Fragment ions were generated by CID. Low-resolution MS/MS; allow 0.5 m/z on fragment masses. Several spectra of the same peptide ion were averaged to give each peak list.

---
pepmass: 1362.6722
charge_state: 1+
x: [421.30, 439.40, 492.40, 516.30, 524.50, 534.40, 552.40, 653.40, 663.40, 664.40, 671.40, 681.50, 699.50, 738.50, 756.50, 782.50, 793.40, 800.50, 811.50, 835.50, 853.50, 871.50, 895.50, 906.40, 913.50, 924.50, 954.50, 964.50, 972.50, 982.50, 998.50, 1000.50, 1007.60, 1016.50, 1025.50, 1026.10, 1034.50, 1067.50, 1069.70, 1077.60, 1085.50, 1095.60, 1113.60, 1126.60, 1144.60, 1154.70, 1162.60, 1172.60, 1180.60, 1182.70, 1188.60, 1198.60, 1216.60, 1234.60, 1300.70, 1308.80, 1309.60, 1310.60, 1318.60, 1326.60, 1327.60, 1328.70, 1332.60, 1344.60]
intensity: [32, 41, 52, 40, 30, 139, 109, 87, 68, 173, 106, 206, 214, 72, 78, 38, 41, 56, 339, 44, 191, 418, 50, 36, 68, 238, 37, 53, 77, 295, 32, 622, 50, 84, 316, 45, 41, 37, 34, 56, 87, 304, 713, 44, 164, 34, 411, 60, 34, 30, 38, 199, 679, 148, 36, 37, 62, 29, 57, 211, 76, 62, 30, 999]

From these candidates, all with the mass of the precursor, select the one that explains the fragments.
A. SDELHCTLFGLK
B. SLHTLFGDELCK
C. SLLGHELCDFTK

Answer: B (SLHTLFGDELCK).

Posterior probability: 99%
Assigned peaks:
664.40  y6
811.50  y7
924.50  y8
1025.50  y9
1162.60  y10
552.40  b5
699.50  b6
871.50  b8
1000.50  b9
1113.60  b10
1216.60  b11
1144.60  y10-18
681.50  b6-18
853.50  b8-18
982.50  b9-18
1095.60  b10-18
1198.60  b11-18
671.40  a6
1344.60  precursor-18